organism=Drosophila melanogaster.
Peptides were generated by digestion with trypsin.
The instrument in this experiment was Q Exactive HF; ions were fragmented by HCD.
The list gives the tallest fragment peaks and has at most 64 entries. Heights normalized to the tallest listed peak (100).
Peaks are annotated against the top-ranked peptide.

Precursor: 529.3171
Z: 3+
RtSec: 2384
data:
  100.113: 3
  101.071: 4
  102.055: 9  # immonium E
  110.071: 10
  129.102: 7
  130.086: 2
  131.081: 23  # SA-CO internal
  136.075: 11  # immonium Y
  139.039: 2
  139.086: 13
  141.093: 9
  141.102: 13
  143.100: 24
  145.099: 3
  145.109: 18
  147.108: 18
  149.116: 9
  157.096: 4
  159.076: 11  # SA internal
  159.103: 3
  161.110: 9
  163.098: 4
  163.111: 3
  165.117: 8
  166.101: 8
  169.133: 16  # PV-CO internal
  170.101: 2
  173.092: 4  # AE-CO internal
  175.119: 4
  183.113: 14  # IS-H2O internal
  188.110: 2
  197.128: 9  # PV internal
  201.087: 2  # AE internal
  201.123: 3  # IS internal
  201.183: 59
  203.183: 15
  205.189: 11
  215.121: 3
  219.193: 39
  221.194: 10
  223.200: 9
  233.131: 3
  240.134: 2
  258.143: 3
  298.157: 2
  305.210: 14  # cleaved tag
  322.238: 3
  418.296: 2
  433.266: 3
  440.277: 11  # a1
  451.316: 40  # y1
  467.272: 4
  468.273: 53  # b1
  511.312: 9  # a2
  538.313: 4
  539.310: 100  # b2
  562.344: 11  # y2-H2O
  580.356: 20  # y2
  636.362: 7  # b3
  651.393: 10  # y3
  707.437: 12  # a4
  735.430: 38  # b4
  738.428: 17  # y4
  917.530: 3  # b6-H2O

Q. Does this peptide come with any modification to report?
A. Yes, specifically an iTRAQ 8-plex tag on the N-terminus and an iTRAQ 8-plex tag on K9.

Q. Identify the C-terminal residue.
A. That is lysine (K).

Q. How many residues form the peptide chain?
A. Number of residues: 9.

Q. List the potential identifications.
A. [iTRAQ8plex]-YAPVISAEK[iTRAQ8plex], probability 0.99

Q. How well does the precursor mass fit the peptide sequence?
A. From the calculated m/z, 529.3185, an error of -2.6 ppm follows.

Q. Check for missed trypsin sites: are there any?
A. No site was missed.

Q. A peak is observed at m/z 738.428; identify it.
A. That peak, m/z 738.428, is y4: the last 4 residues (SAEK), charge 1+.

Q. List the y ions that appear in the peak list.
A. y1, y2, y3 and y4.